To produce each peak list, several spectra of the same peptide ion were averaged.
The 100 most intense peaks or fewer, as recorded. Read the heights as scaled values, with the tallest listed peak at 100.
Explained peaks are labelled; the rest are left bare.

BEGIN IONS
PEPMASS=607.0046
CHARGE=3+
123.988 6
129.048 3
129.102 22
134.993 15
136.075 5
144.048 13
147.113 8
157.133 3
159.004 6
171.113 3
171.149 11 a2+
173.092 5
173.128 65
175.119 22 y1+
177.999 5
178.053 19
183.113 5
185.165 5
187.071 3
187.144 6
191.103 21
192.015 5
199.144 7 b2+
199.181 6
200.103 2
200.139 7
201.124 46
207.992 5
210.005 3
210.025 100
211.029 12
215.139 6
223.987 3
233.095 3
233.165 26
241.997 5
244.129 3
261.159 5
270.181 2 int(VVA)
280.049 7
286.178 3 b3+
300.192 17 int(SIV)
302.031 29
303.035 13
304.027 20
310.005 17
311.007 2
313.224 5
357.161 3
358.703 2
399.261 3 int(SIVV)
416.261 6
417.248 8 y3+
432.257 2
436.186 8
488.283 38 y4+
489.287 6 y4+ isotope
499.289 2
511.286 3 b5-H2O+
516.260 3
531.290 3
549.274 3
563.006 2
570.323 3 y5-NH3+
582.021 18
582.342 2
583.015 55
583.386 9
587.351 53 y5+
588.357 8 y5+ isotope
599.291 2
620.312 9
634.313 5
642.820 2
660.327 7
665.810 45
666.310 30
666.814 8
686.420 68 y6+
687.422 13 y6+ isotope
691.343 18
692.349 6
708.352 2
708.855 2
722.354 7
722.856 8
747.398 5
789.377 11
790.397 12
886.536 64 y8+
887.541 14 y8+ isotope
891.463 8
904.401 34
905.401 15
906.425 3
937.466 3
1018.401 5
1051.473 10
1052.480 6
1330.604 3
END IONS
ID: VVSDKM(ox)EKSIVVAIER (very strong, 99%)
Calculated mass: 1817.9921 Da
Share of listed intensity explained: 27%
Bond coverage: 8 of 15
From protein: Small ribosomal subunit protein uS17 (rpsQ, P0AG63)
Species: Escherichia coli
Stretches of unproven order: D4-K8, S9-I10, I14-E15

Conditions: Sample from Escherichia coli. Fragment ions were generated by HCD.